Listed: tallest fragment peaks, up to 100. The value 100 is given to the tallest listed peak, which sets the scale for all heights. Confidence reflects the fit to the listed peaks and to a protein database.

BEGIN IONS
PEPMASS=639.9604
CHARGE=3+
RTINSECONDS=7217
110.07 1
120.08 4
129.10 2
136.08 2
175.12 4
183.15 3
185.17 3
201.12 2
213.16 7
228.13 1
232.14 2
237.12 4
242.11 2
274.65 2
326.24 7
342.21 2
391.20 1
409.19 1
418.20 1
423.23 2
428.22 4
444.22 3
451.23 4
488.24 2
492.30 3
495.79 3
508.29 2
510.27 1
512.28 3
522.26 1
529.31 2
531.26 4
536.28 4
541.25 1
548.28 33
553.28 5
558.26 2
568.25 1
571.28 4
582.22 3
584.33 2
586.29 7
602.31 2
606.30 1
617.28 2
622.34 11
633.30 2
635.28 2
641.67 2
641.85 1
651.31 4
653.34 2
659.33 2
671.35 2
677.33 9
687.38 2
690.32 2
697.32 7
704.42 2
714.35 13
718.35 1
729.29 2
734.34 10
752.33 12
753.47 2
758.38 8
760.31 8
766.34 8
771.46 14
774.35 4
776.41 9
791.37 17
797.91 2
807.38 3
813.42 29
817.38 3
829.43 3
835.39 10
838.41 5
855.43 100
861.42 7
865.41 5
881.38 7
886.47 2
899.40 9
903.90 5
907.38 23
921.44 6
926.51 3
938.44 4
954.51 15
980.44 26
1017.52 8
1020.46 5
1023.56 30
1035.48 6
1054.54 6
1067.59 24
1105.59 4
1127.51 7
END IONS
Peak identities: y1 +R 175.12 | y3 +FE 451.23 | y4 +P 548.28 | y4++ 274.65 | y5 +E 677.33 | y6 +N 791.37 | y7 +F 938.44 | b5 536.28 | b6 +N[+0.9840] 651.31 | b7 +D 766.34 | b8 +V 865.41 | b9 +D 980.44 | b10 +F 1127.51 | y4-NH3 531.26 | y6-NH3 774.35 | y9-NH3++ 568.25 | b6-H2O 633.30 | a2 201.12 | a5 508.29 | immonium H 110.07 | immonium F 120.08
Candidate sequences:
#1 VEGLHN[+0.9840]DVDFNEPFER [0.98]
Chemical formula: C84H120N22O30 | Calculated mass: 1916.8541 Da | Precursor mass error: +2.8 ppm | Backbone bonds with an ion: 10 of 15 | Protein match: DnaK family protein (BN1205_067845, V4ZFG5) | Residues the ladder does not order: V1-H5, F14-E15

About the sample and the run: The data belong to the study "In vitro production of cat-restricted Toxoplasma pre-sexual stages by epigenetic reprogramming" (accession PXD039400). The study's record names Homo sapiens and Toxoplasma gondii RH. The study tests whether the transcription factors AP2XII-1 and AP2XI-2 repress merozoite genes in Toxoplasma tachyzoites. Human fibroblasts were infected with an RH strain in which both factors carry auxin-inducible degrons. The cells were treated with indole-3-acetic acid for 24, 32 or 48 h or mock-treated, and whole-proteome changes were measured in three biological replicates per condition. Recorded for this sample: strain: RH AP2XII-1 mAID / AP2XI-2 mAID; material: infected human foreskin fibroblast cells; genotype: AP2XII-1 and AP2XI-2 conditional double knockdown (auxin-inducible degron); treatment: indole-3-acetic acid (AP2 depletion); time: 48 h; medium: DMEM with 10% fetal bovine serum. The digestion used trypsin. The instrument was Q Exactive HF.